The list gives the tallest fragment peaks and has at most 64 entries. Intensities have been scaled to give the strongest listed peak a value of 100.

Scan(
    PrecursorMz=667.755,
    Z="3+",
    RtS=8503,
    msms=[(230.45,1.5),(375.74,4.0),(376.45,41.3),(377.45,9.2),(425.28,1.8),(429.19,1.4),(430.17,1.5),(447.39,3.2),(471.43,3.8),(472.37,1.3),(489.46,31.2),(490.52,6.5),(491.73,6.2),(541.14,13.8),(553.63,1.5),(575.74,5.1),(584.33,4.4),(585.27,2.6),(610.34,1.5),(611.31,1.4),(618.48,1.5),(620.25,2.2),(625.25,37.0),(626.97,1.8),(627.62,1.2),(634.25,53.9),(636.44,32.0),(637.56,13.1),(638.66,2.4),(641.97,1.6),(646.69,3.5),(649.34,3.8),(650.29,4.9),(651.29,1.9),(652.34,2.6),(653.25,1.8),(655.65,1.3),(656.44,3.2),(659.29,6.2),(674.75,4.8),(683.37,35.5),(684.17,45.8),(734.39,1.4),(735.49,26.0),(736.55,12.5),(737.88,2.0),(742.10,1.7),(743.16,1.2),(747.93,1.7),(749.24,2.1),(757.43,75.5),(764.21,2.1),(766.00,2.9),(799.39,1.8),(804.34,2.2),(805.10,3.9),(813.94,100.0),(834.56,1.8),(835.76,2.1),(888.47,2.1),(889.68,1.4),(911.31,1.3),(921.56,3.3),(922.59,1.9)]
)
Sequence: K(tmt)IPGDQIVSVVFIK(tmt)
Conf.: strong, 90%
Competing matches: (tmt)-KIPGDQIVSVVFIK(tmt) (very weak, 10%)
PTMs: a TMT 6/10/11-plex tag on K1 and a TMT 6/10/11-plex tag on K14 | Formula: C89[13C]8H163N19[15N]2O23 | Cleavages seen: 7 of 13 | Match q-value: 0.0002 | Protein: Basement membrane-specific heparan sulfate proteoglycan core protein (Hspg2, Q05793) | Protein positions: 125-138 | Organism: Mus musculus | Residues the ladder does not order: K1-I2, P3-V8
Peak annotations, assuming the first: 376.45 is y1; 377.45 is y1 iso1; 489.46 is y2; 490.52 is y2 iso1; 541.14 is b8 2+; 584.33 is b9 2+; 625.25 is b4 or b10-H2O 2+; 634.25 is b10 2+; 636.44 is y3; 637.56 is y3 iso1; 683.37 is b11 2+; 735.49 is y4; 736.55 is y4 iso1; 757.43 is b12 2+; 766.00 is y12 2+; 813.94 is b13 2+; 921.56 is y6; 922.59 is y6 iso1

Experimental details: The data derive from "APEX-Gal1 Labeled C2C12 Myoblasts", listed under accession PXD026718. Source organism: Mus musculus. Lysate methanol-precipitated, dissolved in urea, reduced with TCEP, alkylated with iodoacetamide, biotinylated proteins enriched on streptavidin beads, trypsin digested, TMT labeled and pooled; EASY PepMap RSLC C18 nanoLC on Orbitrap Fusion Tribrid. Sample conditions: strain: C2C12; material: myoblast cells; treatment: APEX-galectin-1 proximity labeling; extract: streptavidin enrichment of biotinylated proteins. The proteins underwent trypsin digestion. Which instrument and fragmentation? Orbitrap Fusion and CID. Expect fragment mass errors of up to 0.5 m/z.